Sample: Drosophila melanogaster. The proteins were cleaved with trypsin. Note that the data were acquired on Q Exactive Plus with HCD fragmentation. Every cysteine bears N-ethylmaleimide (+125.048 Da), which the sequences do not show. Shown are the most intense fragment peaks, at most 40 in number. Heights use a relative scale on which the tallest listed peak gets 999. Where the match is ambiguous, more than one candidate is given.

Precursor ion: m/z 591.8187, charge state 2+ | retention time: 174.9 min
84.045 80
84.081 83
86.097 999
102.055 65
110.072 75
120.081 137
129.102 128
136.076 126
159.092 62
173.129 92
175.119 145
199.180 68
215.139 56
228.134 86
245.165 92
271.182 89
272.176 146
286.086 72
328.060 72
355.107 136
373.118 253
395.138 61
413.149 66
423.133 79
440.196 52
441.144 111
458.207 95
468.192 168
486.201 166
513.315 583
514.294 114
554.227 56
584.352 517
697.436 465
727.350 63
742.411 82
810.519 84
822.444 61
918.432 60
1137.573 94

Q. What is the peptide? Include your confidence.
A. CGSILAPLQR
Confidence in the match: very high

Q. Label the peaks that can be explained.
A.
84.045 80 imm. Q-17
84.081 83 ?
86.097 999 imm. L/I
102.055 65 ?
110.072 75 ?
120.081 137 ?
129.102 128 ?
136.076 126 ?
159.092 62 ?
173.129 92 ?
175.119 145 y1
199.180 68 ?
215.139 56 ?
228.134 86 ?
245.165 92 ?
271.182 89 ?
272.176 146 ?
286.086 72 b2
328.060 72 ?
355.107 136 b3-18
373.118 253 b3
395.138 61 ?
413.149 66 ?
423.133 79 ?
440.196 52 ?
441.144 111 ?
458.207 95 a4
468.192 168 b4-18
486.201 166 b4
513.315 583 y4
514.294 114 ?
554.227 56 ?
584.352 517 y5
697.436 465 y6
727.350 63 ?
742.411 82 ?
810.519 84 y7
822.444 61 ?
918.432 60 ?
1137.573 94 ?

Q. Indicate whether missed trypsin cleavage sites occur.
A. No.